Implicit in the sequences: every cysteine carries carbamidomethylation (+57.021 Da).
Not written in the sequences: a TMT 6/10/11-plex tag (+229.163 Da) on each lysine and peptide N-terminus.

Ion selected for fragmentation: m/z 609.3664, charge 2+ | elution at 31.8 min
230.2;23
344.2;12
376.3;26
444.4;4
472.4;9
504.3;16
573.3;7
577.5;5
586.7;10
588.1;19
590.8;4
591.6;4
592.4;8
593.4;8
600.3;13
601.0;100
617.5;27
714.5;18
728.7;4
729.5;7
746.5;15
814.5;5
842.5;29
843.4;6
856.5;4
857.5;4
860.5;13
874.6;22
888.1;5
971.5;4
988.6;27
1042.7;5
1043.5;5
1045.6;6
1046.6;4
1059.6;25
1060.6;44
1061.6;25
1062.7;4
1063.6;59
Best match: QENIAGK
Confidence: possible, 60%
Alternatives: QNEIAGK (unlikely, 25%)
The peaks leave doubt about the order of one residue pair.
Neutral mass: 1216.718 Da
Ions assigned (best match): y1 (376.3); y3 (504.3); a3 (573.3); prec-H2O^2 (600.3); y4 (617.5); b4 or y5-NH3 (714.5); a6 (814.5); b6 (842.5); b6 iso1 (843.4); y6 (860.5)

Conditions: Sample origin: Homo sapiens. Sample details: fraction: 18. The peptides come from proteins digested with trypsin. Mass spectrometer Orbitrap Fusion Lumos, fragmentation CID. Fragments were measured at unit resolution, so match them within 0.5 m/z.